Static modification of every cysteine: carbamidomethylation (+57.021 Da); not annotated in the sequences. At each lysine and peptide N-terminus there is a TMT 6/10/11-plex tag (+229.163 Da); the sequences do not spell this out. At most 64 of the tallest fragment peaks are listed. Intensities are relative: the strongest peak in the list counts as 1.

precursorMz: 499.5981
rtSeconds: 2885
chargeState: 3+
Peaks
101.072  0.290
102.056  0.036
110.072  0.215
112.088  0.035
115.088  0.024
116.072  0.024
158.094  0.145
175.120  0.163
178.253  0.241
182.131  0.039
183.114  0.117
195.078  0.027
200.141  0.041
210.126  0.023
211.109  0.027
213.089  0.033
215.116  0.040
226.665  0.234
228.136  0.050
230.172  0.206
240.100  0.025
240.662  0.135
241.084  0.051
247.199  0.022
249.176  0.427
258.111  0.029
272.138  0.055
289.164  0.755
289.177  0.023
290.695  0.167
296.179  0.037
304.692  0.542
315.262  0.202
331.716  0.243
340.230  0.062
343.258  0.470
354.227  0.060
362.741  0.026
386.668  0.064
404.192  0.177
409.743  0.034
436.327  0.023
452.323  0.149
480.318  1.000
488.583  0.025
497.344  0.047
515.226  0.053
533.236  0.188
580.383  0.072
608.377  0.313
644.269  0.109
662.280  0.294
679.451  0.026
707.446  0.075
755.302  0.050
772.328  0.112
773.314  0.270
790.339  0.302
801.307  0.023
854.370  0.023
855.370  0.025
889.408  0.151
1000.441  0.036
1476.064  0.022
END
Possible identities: {"IHQVQEEDGGR": 0.99}
Molecular formula: C59[13C]4H102N19[15N]O22 | Theoretical neutral mass: 1495.7582 Da | Error: +9.5 ppm | Matched intensity: 77% | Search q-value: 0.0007 | Organism: Desulfitobacterium hafniense | Order not shown by the fragments: none
Identified fragments: 175.120: y1 +R; 289.164: y3 +GG; 404.192: y4 +D; 533.236: y5 +E; 662.280: y6 +E; 790.339: y7 +Q; 889.408: y8 +V; 343.258: b1 +I; 480.318: b2 +H; 240.662: b2^2+; 608.377: b3 +Q; 304.692: b3^2+; 707.446: b4 +V; 354.227: b4^2+; 158.094: y1-NH3; 215.116: y2-NH3; 272.138: y3-NH3; 515.226: y5-H2O; 644.269: y6-H2O; 772.328: y7-H2O; 773.314: y7-NH3; 386.668: y7-H2O^2+; 1000.441: y9-NH3; 296.179: b3-NH3^2+; 409.743: b5-NH3^2+; 315.262: a1; 452.323: a2; 580.383: a3; 679.451: a4; 200.141: int(QV-CO); 228.136: int(QV); 240.100: int(QE-H2O); 258.111: int(QE); 101.072: imm(Q); 102.056: imm(E); 110.072: imm(H); 112.088: imm(R-NH3); 230.172: whole tag

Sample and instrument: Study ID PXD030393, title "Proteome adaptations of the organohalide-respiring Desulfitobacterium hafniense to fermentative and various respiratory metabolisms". The sample was taken from Desulfitobacterium hafniense DCB-2. Experimental condition: strain: DCB-2; material: cells; extract: OFF-Gel peptide fraction; fraction: 03. For digestion, trypsin was used. Data were collected with HCD fragmentation on Orbitrap Fusion Lumos.